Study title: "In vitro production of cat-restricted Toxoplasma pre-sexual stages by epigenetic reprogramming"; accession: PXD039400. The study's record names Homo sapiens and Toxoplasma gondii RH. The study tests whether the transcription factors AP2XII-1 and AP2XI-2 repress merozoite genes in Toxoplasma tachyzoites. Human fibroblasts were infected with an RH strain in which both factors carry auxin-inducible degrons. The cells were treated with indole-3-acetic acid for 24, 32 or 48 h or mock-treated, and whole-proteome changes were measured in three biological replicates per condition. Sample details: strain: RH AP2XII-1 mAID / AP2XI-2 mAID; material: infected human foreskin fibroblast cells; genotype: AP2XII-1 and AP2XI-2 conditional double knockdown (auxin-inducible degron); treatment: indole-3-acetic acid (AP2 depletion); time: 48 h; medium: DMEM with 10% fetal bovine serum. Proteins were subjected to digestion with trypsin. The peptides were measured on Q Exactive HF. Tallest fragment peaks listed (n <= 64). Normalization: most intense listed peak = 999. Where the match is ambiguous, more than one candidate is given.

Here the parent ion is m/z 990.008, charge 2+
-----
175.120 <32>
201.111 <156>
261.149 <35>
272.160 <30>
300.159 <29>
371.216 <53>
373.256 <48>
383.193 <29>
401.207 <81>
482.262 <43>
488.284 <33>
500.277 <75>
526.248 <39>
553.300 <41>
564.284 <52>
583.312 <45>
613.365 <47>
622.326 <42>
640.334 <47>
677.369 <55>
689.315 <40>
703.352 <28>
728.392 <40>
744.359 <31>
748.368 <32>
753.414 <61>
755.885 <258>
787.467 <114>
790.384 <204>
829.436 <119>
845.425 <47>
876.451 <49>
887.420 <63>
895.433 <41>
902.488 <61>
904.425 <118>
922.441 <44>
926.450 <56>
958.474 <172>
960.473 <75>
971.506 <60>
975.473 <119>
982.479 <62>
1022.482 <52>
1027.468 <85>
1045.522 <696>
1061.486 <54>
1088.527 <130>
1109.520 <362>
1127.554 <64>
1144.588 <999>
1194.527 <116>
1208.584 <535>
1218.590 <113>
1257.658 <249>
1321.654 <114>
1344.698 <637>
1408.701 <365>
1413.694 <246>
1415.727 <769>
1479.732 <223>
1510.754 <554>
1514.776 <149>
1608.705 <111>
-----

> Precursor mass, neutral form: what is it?
Result 1978.001 Da; calc: (m/z − 1.00728) × 2.

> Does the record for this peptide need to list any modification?
Yes, this peptide carries oxidation on M17.

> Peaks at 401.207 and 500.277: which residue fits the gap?
Between the peaks lies a gap of 99.070, matching valine (V), for which the residue mass is 99.068.

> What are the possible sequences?
SLAEVASIVSETDIELM(ox)R
Est. probability: 99%

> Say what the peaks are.
m/z 175.120: y1
m/z 564.284: y4
m/z 677.369: y5
m/z 1022.482: y8
m/z 1109.520: y9
m/z 1208.584: y10
m/z 1321.654: y11
m/z 1408.701: y12
m/z 1479.732: y13
m/z 272.160: b3
m/z 401.207: b4
m/z 500.277: b5
m/z 1415.727: b14
m/z 613.365: y5-CH4SO
m/z 728.392: y6-CH4SO
m/z 1045.522: y9-CH4SO
m/z 1144.588: y10-CH4SO
m/z 1344.698: y12-CH4SO
m/z 845.425: y15-H2O++
m/z 383.193: b4-H2O
m/z 482.262: b5-H2O
m/z 553.300: b6-H2O
m/z 640.334: b7-H2O
m/z 753.414: b8-H2O

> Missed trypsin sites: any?
No missed cleavages.

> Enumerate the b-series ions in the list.
b3, b4, b5 and b14.

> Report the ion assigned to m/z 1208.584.
That peak, m/z 1208.584, is y10: the last 10 residues (VSETDIELMR), charge 1+.